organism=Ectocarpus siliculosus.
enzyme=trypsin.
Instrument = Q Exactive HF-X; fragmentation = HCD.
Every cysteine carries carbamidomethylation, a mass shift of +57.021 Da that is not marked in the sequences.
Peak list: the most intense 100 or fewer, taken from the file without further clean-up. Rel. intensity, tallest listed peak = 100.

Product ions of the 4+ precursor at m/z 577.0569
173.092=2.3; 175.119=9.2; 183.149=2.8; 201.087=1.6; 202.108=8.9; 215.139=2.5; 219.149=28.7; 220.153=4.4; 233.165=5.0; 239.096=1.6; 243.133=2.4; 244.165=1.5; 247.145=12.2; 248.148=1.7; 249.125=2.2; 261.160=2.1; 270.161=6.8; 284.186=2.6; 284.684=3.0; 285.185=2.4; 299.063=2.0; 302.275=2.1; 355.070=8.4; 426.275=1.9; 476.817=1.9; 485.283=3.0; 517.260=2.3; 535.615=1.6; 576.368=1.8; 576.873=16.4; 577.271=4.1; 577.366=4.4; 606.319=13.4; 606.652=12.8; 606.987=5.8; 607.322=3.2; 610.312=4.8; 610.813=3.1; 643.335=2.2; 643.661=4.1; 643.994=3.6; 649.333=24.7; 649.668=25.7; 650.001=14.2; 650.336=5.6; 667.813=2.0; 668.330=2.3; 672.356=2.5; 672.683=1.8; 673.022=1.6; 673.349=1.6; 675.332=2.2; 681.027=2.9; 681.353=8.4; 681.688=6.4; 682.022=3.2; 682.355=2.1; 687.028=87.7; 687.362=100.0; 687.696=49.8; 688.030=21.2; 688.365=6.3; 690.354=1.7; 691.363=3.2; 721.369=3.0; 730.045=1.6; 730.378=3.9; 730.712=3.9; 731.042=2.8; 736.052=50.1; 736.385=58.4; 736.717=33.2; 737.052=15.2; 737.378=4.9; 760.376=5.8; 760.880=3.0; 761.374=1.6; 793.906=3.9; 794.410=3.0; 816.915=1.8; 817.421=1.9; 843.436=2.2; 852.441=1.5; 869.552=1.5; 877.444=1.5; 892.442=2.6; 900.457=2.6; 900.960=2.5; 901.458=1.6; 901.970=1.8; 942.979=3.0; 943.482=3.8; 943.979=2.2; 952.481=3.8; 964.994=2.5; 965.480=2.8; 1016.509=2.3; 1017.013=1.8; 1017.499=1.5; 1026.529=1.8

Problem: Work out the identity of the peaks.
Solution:
mz,ion
687.362,y17+++ iso1
687.028,y17+++
736.385,y18+++ iso1
736.052,y18+++
687.696,y17+++ iso2
736.717,y18+++ iso2
219.149,a2
649.668,y16+++ iso1
649.333,y16+++
688.030,y17+++ iso3
737.052,y18+++ iso3
650.001,y16+++ iso2
606.319,y15+++
606.652,y15+++ iso1
247.145,b2
175.119,y1
270.161,y4++
606.987,y15+++ iso2
650.336,y16+++ iso3
233.165,internal FL-CO
610.312,y10++
220.153,a2 iso1
793.906,y13-NH3++
952.481,b16++
607.322,y15+++ iso3
610.813,y10++ iso1
794.410,y13-NH3++ iso1
900.457,y15-NH3++
900.960,y15-NH3++ iso1
215.139,internal LE-CO
243.133,internal LE
517.260,y8++
843.436,y14-NH3++
261.160,internal FL
248.148,b2 iso1
901.458,y15-NH3++ iso2

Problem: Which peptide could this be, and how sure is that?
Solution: VFLENVIRDSVTYTEHARR
Posterior probability: 99%

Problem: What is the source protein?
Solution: Histone H4 (Esi_0442_0011, D7G188), residues 64 to 82; number of other genes with the same peptide: 1.